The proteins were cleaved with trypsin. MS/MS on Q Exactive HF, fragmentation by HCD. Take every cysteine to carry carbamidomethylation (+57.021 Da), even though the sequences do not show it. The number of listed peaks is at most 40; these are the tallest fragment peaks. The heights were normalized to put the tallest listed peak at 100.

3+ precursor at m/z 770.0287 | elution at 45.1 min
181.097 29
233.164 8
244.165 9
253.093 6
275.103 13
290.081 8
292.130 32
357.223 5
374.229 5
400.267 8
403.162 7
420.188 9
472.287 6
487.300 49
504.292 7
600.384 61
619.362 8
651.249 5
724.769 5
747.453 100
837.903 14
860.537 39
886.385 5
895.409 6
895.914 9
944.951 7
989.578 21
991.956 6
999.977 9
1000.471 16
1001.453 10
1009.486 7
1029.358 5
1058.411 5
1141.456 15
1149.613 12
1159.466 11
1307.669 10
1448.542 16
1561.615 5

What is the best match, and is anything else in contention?
YQQVDHDDGTCELFISRPK
Reliability: firm

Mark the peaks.
y2 at 244.17 | y3 at 400.27 | y4 at 487.30 | y5 at 600.38 | y6 at 747.45 | y6^2+ at 374.23 | y7 at 860.54 | y8 at 989.58 | y9 at 1149.61 | y11 at 1307.67 | y14^2+ at 837.90 | y15^2+ at 895.41 | y16^2+ at 944.95 | b2 at 292.13 | b3 at 420.19 | b9 at 1058.41 | b10 at 1159.47 | b12 at 1448.54 | b12^2+ at 724.77 | b13 at 1561.62 | y17-18^2+ at 999.98 | y17-17^2+ at 1000.47 | b2-17 at 275.10 | b3-17 at 403.16 | b10-18 at 1141.46 | b11-18^2+ at 651.25 | int DH at 253.09 | int CE at 290.08 | int ISR at 357.22 | int FISR at 504.29 | y15^2+ isotope at 895.91

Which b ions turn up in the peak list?
b2, b3, b9, b10, b12 and b13.

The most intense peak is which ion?
The identity of the m/z 747.453 peak is y6: the last 6 residues (FISRPK), charge 1+.

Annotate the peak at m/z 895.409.
m/z 895.409 = y15^2+; the last 15 residues (DHDDGTCELFISRPK), charge 2+.